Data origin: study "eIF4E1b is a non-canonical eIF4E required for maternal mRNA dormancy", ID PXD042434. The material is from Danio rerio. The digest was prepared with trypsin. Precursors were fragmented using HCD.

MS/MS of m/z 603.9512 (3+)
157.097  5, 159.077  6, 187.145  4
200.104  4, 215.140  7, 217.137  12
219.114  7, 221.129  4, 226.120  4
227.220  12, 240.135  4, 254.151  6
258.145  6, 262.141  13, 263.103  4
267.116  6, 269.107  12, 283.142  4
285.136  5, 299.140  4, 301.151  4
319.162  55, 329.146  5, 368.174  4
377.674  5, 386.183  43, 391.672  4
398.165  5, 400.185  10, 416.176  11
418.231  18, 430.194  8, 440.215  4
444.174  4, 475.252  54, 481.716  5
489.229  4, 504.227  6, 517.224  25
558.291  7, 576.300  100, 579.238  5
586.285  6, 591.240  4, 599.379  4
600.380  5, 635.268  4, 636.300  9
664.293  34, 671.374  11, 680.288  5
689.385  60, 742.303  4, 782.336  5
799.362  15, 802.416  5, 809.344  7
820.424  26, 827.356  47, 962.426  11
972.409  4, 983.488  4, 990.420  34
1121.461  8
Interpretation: TFHMFYYMLTGVGDK
Confidence: 0.99
PTMs: none
Elemental formula: C85H120N18O22S2
Calculated mass: 1808.8266 Da
Share of listed intensity explained: 82%
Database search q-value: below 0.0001
From protein: Myosin-9 isoform X1 (myh9b, A0AC58J082)
Assigned peaks:
262.141	y2
319.162	y3
418.231	y4
475.252	y5
576.300	y6
689.385	y7
820.424	y8
983.488	y9
386.183	b3
517.224	b4
664.293	b5
827.356	b6
990.420	b7
1121.461	b8
301.151	y3-H2O
558.291	y6-H2O
671.374	y7-H2O
802.416	y8-H2O
368.174	b3-H2O
809.344	b6-H2O
972.409	b7-H2O
221.129	a2
489.229	a4
636.300	a5
799.362	a6
962.426	a7
157.097	int(GV)
159.077	int(TG)
187.145	int(LT-CO)
215.140	int(LT)
240.135	int(TGV-H2O)
258.145	int(TGV)
269.107	int(HM)
285.136	int(FH)
329.146	int(GVGD)
416.176	int(FHM)
579.238	int(HMFY)